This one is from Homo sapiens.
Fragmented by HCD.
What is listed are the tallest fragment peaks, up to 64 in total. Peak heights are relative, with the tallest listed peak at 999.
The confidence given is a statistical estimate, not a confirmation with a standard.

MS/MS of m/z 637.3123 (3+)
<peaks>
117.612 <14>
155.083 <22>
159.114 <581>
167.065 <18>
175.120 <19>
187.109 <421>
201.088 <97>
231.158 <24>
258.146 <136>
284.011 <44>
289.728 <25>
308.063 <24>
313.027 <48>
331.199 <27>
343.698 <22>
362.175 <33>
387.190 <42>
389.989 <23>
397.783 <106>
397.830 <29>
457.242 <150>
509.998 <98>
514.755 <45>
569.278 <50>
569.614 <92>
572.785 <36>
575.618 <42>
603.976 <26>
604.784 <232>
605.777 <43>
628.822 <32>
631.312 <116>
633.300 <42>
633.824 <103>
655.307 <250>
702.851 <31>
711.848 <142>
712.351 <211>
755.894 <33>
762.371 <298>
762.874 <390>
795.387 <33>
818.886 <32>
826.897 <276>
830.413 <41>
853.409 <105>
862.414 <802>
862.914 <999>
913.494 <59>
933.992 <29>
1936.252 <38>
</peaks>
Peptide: SVAETLTPEEEHHM[+15.9949]KR (0.99)
Chemical formula: C79H128N24O29S
Precursor error: +7.9 ppm
Share of listed intensity explained: 79%
Taxon: Homo sapiens
Residues whose order the peaks leave open: S1-V2, P8-E10, E11-K15
Interpreted peaks:
- 159.114: a2
- 175.120: y1
- 187.109: b2
- 201.088: internal AE
- 258.146: b3
- 387.190: b4
- 572.785: y9-CH4SO++
- 604.784: y9++
- 631.312: prec-H2O+++
- 655.307: y10++
- 702.851: y11-H2O++
- 711.848: y11++
- 712.351: y11++ M+1
- 762.371: y12++
- 762.874: y12++ M+1
- 826.897: y13++
- 830.413: y14-CH4SO++
- 853.409: y6
- 862.414: y14++
- 862.914: y14++ M+1